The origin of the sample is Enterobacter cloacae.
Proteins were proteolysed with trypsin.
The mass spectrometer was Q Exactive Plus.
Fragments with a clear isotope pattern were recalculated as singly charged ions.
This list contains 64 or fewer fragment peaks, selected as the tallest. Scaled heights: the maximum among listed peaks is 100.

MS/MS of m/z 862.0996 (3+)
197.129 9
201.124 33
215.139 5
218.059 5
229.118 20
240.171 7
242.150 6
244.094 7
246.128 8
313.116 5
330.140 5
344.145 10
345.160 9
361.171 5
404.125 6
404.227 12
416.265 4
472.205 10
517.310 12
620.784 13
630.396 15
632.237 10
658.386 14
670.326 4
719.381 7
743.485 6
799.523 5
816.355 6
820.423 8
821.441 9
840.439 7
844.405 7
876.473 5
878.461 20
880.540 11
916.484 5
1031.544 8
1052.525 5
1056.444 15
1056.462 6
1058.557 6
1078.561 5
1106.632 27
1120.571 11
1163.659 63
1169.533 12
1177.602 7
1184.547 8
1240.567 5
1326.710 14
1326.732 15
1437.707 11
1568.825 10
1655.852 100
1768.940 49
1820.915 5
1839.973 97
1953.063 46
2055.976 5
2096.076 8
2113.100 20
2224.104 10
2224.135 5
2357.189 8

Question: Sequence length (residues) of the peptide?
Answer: Number of residues: 22.

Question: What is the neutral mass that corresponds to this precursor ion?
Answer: Result 2583.277 Da; calc: (m/z − 1.00728) × 3.

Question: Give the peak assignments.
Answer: a2 = 201.124, b2 = 229.118, int. IQ = 242.150, int. DQ = 244.094, int. SNQ = 330.140, b3 = 344.145, int. C(cam)IA = 345.160, int. DQC(cam) = 404.125, y3 = 404.227, b4 = 472.205, y4 = 517.310, y5 = 630.396, b5 = 632.237, y12-NH3++ = 719.381, y6 = 743.485, b7 = 816.355, y15-NH3++ = 876.473, y7 = 880.540, y9 = 1106.632, y10 = 1163.659, b11-H2O = 1240.567, y11 = 1326.710, y13 = 1568.825, y14 = 1655.852, y15 = 1768.940, y16 = 1839.973, y17 = 1953.063, y18-NH3 = 2096.076, y18 = 2113.100, y19-NH3 = 2224.104

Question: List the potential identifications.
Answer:
  DLDQC(cam)IAISNQYGPEHLIIQTR (0.99)